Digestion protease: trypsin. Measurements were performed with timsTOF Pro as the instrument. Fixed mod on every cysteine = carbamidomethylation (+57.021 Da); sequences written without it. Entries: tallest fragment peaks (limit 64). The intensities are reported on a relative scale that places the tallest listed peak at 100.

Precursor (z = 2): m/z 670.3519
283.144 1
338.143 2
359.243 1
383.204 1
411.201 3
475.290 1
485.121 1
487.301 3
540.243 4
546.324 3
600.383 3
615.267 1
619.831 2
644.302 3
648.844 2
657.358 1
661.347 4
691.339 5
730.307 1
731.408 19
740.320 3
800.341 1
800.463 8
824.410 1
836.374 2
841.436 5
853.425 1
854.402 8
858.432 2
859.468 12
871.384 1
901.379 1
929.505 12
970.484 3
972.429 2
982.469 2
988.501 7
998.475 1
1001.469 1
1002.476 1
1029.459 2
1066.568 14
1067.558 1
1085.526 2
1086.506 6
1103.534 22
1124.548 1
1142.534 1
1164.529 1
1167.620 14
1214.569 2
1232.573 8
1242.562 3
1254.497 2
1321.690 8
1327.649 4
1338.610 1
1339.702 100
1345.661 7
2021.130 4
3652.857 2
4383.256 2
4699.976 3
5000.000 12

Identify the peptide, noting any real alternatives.
TATHEEAIQALR (99%)

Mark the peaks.
y3 359.243
a4 383.204
b4 411.201
y4 487.301
b5 540.243
y5 600.383
y11^2+ 619.831
parent-H2O^2+ 661.347
b7 740.320
y7 800.463
y8 929.505
y9 1066.568
y10 1167.620
parent 1339.702

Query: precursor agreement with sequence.
The expected m/z is 670.3519, making the error +0.1 ppm.

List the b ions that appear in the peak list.
b4, b5 and b7.

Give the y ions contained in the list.
y3, y4, y5, y7, y8, y9, y10 and y11.